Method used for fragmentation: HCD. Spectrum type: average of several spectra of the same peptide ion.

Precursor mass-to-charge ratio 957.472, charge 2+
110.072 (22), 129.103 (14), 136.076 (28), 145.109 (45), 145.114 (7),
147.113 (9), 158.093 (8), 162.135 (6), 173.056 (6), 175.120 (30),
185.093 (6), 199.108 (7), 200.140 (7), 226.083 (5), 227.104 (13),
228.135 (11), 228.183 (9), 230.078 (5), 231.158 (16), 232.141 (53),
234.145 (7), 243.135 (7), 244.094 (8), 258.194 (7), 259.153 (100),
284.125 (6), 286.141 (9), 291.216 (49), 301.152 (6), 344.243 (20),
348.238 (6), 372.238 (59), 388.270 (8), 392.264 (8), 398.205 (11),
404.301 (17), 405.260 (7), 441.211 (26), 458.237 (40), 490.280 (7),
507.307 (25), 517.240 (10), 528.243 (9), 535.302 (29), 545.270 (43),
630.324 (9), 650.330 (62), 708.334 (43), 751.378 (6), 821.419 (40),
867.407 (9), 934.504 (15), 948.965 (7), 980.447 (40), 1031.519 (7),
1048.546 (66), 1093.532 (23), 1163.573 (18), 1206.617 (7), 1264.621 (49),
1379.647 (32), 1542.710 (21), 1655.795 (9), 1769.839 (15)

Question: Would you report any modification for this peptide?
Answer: Affirmative: an iTRAQ 4-plex tag on the N-terminus.

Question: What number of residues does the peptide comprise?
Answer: Length: 15 residues.

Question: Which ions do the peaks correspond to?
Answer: 175.12 (y1), 232.14 (y2), 458.24 (y4), 545.27 (y5), 708.33 (y6), 821.42 (y7), 934.50 (y8), 1048.55 (y9), 1163.57 (y10), 1264.62 (y11), 1379.65 (y12), 1542.71 (y13), 1655.80 (y14), 259.15 (b1), 372.24 (b2), 535.30 (b3), 650.33 (b4), 751.38 (b5), 980.45 (b7), 1093.53 (b8), 1206.62 (b9), 158.09 (y1-NH3), 441.21 (y4-NH3), 528.24 (y5-NH3), 1031.52 (y9-NH3), 231.16 (a1), 344.24 (a2), 507.31 (a3), 948.97 (precursor-NH3^2+), 185.09 (int. SP), 199.11 (int. PE-CO), 200.14 (int. NI-CO), 227.10 (int. PE), 228.14 (int. NI), 230.08 (int. DN), 284.13 (int. PEG), 136.08 (imm. Y), 145.11 (tag ion)

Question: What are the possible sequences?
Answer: [+144.1021]-NLYDTDNIIYSPEGR [near certain, 99%]